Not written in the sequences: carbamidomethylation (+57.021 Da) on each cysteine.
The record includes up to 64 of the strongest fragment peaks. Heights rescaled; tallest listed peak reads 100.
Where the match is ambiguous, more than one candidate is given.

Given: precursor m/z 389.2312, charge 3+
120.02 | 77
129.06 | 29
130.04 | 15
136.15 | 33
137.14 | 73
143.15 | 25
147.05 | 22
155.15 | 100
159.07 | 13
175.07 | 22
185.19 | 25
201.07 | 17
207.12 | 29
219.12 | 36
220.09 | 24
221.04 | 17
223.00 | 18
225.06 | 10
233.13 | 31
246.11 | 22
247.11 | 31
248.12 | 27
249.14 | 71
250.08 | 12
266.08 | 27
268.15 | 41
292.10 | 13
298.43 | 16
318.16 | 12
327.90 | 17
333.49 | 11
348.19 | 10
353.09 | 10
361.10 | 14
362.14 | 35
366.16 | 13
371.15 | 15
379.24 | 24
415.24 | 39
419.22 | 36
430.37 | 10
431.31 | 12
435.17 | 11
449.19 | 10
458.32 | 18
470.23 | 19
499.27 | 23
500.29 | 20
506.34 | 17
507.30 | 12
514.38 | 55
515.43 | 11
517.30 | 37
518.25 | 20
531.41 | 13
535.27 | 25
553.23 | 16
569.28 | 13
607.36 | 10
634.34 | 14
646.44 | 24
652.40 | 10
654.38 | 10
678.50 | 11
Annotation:
155.15 y1 +K(+8.01)
268.15 y2 +I
415.24 y3 +F
514.38 y4 +V
266.08 b2 +QH
379.24 b3 +L
553.23 b5 +SS
652.40 b6 +V
506.34 b9++ +VFI
137.14 y1-H2O
249.14 b2-NH3
362.14 b3-NH3
449.19 b4-NH3
535.27 b5-H2O
634.34 b6-H2O
120.02 imm(F)
515.43 y4 M+1
Candidates:
1. QHLSSVVFIK(+8.01), 99%
Modified residues: a heavy SILAC label on K10
Elemental formula: C48[13C]6H88N12[15N]2O14
Monoisotopic mass: 1164.6746 Da
Mass error: -2.5 ppm
Share of listed intensity explained: 42%
Backbone bonds with an ion: 7 of 9
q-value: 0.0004
Protein match: Eukaryotic translation elongation factor 1 epsilon-1 (EEF1E1, O43324)
Organism: Homo sapiens
Measured neutral mass: 1164.672 Da
Stretches of unproven order: Q1-H2

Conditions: The analysed material came from Homo sapiens. Sample details: strain: HEK293 Flp-In T-REx; material: whole cell lysate; medium: SILAC DMEM high glucose with 10% dialyzed FBS; time: 72 h after siRNA transfection; silac mix: TRABD siRNA versus non-targeting siRNA. Proteolysis was carried out with trypsin. Instrument used: Orbitrap Ascend. Fragmentation used: HCD. MS2 resolution: low (0.5 m/z tolerance).